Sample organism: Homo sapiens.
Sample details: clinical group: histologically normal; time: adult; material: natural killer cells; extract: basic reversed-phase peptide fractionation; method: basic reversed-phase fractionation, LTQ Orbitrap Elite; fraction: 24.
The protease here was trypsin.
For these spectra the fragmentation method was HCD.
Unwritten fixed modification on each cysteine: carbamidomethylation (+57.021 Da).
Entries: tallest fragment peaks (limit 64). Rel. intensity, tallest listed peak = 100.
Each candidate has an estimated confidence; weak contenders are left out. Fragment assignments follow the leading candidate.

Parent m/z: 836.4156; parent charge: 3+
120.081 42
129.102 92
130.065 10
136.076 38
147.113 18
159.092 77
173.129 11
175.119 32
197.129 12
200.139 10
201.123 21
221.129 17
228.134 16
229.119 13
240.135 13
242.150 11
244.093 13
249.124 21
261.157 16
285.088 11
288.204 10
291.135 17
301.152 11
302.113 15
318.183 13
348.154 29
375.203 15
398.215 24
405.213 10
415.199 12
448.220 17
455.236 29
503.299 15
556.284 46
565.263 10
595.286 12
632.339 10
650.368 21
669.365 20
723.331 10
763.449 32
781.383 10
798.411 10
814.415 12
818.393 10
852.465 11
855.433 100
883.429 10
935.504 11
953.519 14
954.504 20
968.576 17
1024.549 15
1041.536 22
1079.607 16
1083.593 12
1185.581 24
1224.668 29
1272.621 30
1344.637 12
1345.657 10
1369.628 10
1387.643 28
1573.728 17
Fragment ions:
* 120.081 = F immonium
* 129.102 = y1-H2O
* 147.113 = y1
* 159.092 = W immonium
* 228.134 = GAV internal
* 261.157 = y2
* 302.113 = WD internal
* 318.183 = AVF internal
* 375.203 = FGAV internal
* 398.215 = y3
* 415.199 = LWD internal
* 455.236 = y4
* 556.284 = y5
* 669.365 = y6
* 781.383 = y7-NH3
* 798.411 = y7
* 818.393 = b15-NH3 2+
* 855.433 = y8
* 954.504 = y9
* 1041.536 = y10
* 1185.581 = y12
* 1272.621 = y13
* 1369.628 = y14-H2O
* 1387.643 = y14
* 1573.728 = y15
Top candidate: [Acetyl]-EKFGAVFLWDSGSSVGEITGHNK
Assignment confidence: 95%
PTMs: acetylation on the N-terminus; Elemental formula: C113H167N29O36; Calculated mass: 2506.2129 Da; Matched intensity: 54%; Species: Homo sapiens; Measured neutral mass: 2506.225 Da; Stretches of unproven order: E1-L8, G12-S13